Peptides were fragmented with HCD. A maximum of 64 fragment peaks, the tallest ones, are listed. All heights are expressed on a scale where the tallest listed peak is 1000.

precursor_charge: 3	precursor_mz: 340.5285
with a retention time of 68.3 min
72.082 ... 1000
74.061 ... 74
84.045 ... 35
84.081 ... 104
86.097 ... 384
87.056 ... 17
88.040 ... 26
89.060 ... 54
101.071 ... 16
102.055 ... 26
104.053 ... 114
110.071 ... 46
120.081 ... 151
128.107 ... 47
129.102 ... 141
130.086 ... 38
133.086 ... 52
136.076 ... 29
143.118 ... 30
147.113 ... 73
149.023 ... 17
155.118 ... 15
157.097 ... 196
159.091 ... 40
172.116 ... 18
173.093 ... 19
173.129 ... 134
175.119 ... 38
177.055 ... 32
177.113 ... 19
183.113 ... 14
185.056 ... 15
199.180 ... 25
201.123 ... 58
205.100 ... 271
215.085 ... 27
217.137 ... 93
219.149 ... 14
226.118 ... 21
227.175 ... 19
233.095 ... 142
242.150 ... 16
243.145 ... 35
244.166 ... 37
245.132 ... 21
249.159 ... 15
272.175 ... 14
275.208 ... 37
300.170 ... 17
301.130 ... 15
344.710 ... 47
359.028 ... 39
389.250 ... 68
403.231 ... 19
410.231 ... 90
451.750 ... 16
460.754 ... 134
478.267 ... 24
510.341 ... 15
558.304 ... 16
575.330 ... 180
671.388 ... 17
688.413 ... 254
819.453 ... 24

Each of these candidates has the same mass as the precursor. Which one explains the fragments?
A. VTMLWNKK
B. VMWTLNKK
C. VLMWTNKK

Answer: A

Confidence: 99%
Fragment ions: 147.113 -> y1, 74.061 -> y1++, 275.208 -> y2, 389.250 -> y3, 575.330 -> y4, 688.413 -> y5, 344.710 -> y5++, 819.453 -> y6, 410.231 -> y6++, 460.754 -> y7++, 201.123 -> b2, 129.102 -> y1-H2O, 130.086 -> y1-NH3, 558.304 -> y4-NH3, 671.388 -> y5-NH3, 451.750 -> y7-H2O++, 183.113 -> b2-H2O, 173.129 -> a2, 205.100 -> internal TM-CO, 215.085 -> internal TM-H2O, 217.137 -> internal ML-CO, 233.095 -> internal TM, 243.145 -> internal NK, 245.132 -> internal ML, 272.175 -> internal LW-CO, 300.170 -> internal LW, 301.130 -> internal WN, 72.082 -> imm V, 84.081 -> imm K-NH3, 86.097 -> imm L/I, 87.056 -> imm N, 104.053 -> imm M, 159.091 -> imm W